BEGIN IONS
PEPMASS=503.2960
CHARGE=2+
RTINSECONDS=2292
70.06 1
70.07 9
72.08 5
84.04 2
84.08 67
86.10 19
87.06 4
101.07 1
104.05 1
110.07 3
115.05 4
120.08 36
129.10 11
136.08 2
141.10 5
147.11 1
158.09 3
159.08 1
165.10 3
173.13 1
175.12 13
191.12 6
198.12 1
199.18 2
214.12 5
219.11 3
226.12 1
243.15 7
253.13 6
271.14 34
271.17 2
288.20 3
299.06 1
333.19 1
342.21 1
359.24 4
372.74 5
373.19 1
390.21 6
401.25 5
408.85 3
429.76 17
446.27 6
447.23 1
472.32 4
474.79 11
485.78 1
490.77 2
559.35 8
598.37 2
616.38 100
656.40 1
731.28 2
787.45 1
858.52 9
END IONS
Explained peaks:
175.12 → y1 +R
288.20 → y2 +L
359.24 → y3 +A
472.32 → y4 +L
559.35 → y5 +S
616.38 → y6 +G
858.52 → y7 +K(+114.04)
429.76 → y7 2+
390.21 → b2 +FK(+114.04)
447.23 → b3 +G
158.09 → y1-NH3
342.21 → y3-NH3
598.37 → y6-H2O
373.19 → b2-NH3
86.10 → Imm-L/I
120.08 → Imm-F
Proposed sequence: FK(+114.04)GSLALR
Confidence: 99%
Modified residues: a diglycine remnant of ubiquitin on K2; Molecular formula: C45H76N14O12; Monoisotopic mass: 1004.5767 Da; Mass error: +0.7 ppm; Matched intensity: 50%; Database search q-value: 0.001; Taxon: Mus musculus

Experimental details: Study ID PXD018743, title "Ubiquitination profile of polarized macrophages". The analysed material came from Mus musculus. Conditions of this sample: material: macrophages; treatment: interleukin-4; extract: K-ε-GG ubiquitin remnant peptide enrichment. Proteolysis was carried out with trypsin. Spectra from Q Exactive, fragmentation method HCD.